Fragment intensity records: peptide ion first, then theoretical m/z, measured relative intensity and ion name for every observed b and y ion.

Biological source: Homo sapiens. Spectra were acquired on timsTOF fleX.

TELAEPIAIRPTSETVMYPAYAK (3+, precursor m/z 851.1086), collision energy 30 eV
344.182 74 b3
415.219 47 b4
544.261 24 b5
547.814 42 b10^2+
549.303 100 y5
630.302 63 y11^2+
690.380 38 b13^2+
712.366 7 y6
754.398 32 b7
805.425 16 b15^2+
807.403 40 y14^2+
825.435 35 b8
843.407 6 y7
854.959 38 b16^2+
863.945 38 y15^2+
899.464 41 y16^2+
942.475 16 y8
1004.532 79 y18^2+
1069.054 61 y19^2+
1094.620 6 b10
1104.572 45 y20^2+
1161.114 47 y21^2+
1172.566 30 y10

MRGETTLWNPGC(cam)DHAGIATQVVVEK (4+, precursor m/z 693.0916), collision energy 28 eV
395.200 48 b7^2+
437.256 86 y8^2+
474.292 34 y4
488.239 61 b8^2+
545.261 65 b9^2+
575.261 43 b5
593.787 59 b10^2+
676.308 38 b6
701.419 22 y6
763.885 48 y14^2+
789.392 85 b7
792.396 100 y15^2+
840.922 86 y16^2+
873.504 42 y8
897.944 79 y17^2+
975.472 35 b8
986.588 32 y9
990.983 29 y18^2+
1089.515 41 b9
1114.647 25 y11

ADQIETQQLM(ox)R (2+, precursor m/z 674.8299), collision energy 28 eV
315.130 89 b3
428.214 100 b4
435.238 60 y3
557.257 50 b5
563.297 68 y4
691.356 56 y5
792.403 84 y6
914.421 69 b8
921.446 39 y7
1027.505 74 b9
1034.530 44 y8